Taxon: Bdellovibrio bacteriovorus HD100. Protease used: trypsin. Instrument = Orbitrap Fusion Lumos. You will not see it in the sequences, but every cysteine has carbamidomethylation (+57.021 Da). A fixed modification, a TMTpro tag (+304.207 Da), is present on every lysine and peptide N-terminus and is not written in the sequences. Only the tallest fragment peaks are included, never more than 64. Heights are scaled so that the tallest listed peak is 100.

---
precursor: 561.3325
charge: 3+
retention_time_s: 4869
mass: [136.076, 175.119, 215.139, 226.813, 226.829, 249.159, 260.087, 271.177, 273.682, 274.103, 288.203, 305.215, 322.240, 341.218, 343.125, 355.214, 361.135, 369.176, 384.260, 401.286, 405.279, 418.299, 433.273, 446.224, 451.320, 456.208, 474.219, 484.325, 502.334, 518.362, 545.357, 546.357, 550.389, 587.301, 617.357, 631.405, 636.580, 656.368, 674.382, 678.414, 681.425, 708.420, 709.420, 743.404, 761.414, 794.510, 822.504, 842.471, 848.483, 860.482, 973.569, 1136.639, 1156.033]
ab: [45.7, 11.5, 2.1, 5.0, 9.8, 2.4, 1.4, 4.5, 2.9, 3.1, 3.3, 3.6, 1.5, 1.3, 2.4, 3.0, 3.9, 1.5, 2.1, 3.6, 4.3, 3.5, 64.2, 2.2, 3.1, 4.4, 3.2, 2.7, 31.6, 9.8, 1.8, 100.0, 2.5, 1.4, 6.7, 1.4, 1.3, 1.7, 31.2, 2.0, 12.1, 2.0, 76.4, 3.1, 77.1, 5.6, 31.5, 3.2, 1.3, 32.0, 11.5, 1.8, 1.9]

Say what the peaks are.
175.119 -> y1 +R | 288.203 -> y2 +L | 401.286 -> y3 +L | 502.334 -> y4 +T | 617.357 -> y5 +D | 674.382 -> y6 +G | 761.414 -> y7 +S | 860.482 -> y8 +V | 973.569 -> y9 +L | 1136.639 -> y10 +Y | 433.273 -> b1 +Q | 546.357 -> b2 +L | 709.420 -> b3 +Y | 822.504 -> b4 +L | 271.177 -> y2-NH3 | 384.260 -> y3-NH3 | 484.325 -> y4-H2O | 656.368 -> y6-H2O | 743.404 -> y7-H2O | 842.471 -> y8-H2O | 405.279 -> a1 | 518.362 -> a2 | 681.425 -> a3 | 794.510 -> a4 | 215.139 -> int TL | 260.087 -> int SGD | 274.103 -> int GDT | 361.135 -> int SGDT | 136.076 -> Y immonium | 305.215 -> intact tag

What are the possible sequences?
QLYLVSGDTLLR (confidence 99%)

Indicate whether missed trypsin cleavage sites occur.
No.

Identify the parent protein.
L,D-TPase catalytic domain-containing protein (Bd0553, Q6MQC2), residues 86 to 97.

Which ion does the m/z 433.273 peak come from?
The peak at m/z 433.273 is assigned to b1, which represents the first residue (Q), charge 1+.

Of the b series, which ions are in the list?
b1, b2, b3 and b4.